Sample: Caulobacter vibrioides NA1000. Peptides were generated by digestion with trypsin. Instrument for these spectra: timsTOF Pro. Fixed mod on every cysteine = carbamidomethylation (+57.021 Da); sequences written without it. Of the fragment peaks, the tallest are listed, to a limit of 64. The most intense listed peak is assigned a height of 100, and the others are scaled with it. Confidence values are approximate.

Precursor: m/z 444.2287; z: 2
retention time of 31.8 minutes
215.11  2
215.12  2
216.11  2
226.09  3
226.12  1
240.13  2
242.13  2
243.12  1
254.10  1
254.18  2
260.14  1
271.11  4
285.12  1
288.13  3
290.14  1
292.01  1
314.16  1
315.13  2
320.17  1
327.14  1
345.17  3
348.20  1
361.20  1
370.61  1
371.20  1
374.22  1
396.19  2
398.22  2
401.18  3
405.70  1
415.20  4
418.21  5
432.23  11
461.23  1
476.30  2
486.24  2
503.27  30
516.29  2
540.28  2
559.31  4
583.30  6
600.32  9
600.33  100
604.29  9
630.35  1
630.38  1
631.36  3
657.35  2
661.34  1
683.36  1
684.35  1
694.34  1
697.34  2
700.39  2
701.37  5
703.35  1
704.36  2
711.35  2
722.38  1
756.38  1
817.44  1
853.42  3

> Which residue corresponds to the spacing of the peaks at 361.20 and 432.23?
The match is alanine (A): gap 71.03, residue mass 71.04.

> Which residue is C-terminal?
Arginine, R.

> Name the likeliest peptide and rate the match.
* WTPAAWR | almost certain, 99%

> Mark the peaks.
240.13 (int PAA) | 260.14 (a2) | 288.13 (b2) | 361.20 (y2) | 415.20 (y3-NH3) | 432.23 (y3) | 486.24 (y4-NH3) | 503.27 (y4) | 583.30 (y5-NH3) | 600.33 (y5) | 683.36 (y6-H2O) | 684.35 (y6-NH3) | 701.37 (y6)

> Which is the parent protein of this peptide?
Phospho-2-dehydro-3-deoxyheptonate aldolase (CCNA_02385, A0A0H3CBY3), residues 5 to 11.

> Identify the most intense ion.
Peak m/z 600.33 -> y5: the last 5 residues (PAAWR), charge 1+.